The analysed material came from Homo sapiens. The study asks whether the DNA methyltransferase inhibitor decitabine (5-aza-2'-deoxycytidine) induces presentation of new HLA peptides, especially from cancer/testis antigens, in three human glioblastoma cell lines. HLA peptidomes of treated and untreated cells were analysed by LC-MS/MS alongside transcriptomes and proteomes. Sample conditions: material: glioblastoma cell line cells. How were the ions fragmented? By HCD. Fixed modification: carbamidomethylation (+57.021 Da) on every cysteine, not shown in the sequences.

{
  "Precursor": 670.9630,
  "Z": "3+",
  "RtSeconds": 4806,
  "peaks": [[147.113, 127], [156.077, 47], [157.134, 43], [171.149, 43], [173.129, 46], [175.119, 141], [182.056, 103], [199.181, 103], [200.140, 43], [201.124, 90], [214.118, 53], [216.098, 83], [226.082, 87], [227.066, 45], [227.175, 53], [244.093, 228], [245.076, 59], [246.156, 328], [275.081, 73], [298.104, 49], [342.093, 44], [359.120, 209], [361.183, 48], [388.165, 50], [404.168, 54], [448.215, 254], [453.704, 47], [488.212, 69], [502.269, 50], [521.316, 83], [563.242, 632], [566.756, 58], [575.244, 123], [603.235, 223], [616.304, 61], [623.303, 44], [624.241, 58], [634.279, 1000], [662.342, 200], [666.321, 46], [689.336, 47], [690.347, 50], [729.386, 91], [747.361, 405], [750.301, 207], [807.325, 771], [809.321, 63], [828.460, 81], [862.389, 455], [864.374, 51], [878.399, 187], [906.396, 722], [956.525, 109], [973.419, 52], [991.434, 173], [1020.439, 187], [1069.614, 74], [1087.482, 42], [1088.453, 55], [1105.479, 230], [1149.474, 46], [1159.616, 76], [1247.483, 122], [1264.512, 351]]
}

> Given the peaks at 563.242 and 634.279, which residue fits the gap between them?
Difference 71.037, in line with alanine (A) (residue mass 71.037).

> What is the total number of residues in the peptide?
Peptide length = 18 residues.

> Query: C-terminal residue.
R = arginine.

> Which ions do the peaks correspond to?
y1 +R (175.12) | y2 +A (246.16) | y3 +D (361.18) | y4 +S (448.22) | y5 +D (563.24) | y6 +A (634.28) | y7 +L (747.36) | y8 +D (862.39) | y9 +E (991.43) | y10 +N (1105.48) | b4 (488.21) | b5 +D (603.24) | b6 +F (750.30) | b7 +G (807.33) | b7++ (404.17) | b8 +V (906.40) | b8++ (453.70) | b9 +N (1020.44) | b10 +E (1149.47) | b10++ (575.24) | b11 +D (1264.51) | y4-NH3++ (216.10) | y9-H2O (973.42) | y10-NH3 (1088.45) | b11-NH3 (1247.48) | b11-NH3++ (624.24) | a8 (878.40) | VN internal (214.12) | NE-H2O internal (226.08) | ED-H2O internal (227.07) | NE internal (244.09) | ED internal (245.08) | NED internal (359.12)

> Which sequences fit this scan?
1. DRSEDFGVNEDLADSDAR (99%)